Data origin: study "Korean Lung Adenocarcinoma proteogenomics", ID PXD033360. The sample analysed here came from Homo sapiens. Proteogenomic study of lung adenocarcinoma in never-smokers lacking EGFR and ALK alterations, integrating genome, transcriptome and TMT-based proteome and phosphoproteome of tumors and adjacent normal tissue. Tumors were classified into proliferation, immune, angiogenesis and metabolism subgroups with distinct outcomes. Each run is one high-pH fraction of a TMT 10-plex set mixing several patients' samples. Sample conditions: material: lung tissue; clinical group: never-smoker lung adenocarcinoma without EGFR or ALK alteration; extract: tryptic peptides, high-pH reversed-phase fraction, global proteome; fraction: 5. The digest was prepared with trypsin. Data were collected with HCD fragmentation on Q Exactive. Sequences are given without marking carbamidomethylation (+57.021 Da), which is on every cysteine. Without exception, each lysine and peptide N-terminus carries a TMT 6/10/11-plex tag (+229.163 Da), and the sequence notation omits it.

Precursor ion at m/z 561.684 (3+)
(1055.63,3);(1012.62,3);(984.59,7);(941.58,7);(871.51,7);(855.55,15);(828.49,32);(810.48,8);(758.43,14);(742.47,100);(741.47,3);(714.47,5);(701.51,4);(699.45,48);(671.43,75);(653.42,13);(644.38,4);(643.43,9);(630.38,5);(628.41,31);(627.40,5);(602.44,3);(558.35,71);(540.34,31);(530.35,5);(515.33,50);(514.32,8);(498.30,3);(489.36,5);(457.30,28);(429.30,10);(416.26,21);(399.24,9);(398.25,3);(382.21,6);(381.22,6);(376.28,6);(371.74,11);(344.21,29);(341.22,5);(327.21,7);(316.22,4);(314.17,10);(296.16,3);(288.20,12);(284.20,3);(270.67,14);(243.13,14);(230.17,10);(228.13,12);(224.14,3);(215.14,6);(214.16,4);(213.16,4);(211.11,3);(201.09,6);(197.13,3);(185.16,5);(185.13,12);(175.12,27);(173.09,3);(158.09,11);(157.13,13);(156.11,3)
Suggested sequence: NLTLALEALVQLR
Confidence: very strong, 99%
Theoretical neutral mass: 1682.0293 Da; Matched intensity: 87%; Backbone bonds with an ion: 12 of 12; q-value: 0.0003; From protein: Alpha-1,3/1,6-mannosyltransferase ALG2 (ALG2, Q9H553); Protein positions: 239-251; Precursor neutral mass: 1682.030 Da
Peak identities: {"742.47": "b5", "671.43": "b4", "558.35": "b3", "515.33": "y4", "699.45": "y6", "828.49": "y7", "628.41": "y5", "540.34": "b3-H2O", "344.21": "b1", "457.30": "b2", "175.12": "y1", "416.26": "y3", "855.55": "b6", "243.13": "internal-LE", "157.13": "internal-LA-CO", "653.42": "b4-H2O", "185.13": "internal-LA", "228.13": "internal-VQ", "288.20": "y2", "158.09": "y1-NH3", "230.17": "whole tag", "429.30": "a2", "314.17": "internal-ALE", "643.43": "a4", "399.24": "y3-NH3", "810.48": "y7-H2O", "941.58": "y8", "984.59": "b7", "215.14": "internal-LT", "201.09": "internal-EA", "530.35": "a3", "714.47": "a5", "185.16": "internal-LV-CO", "341.22": "internal-LVQ", "213.16": "internal-LV", "316.22": "a1", "296.16": "internal-ALE-H2O", "398.25": "y3-H2O", "197.13": "internal-LT-H2O", "1012.62": "y9", "284.20": "internal-ALV", "1055.63": "b8", "173.09": "internal-EA-CO", "498.30": "y4-NH3"}
Probably co-isolated: TALENLIVLLK (3+, m/z 562.37): y1 376.28, y2 489.36, y3 602.44, b4 644.38, y4 701.51, b5 758.43, b6 871.51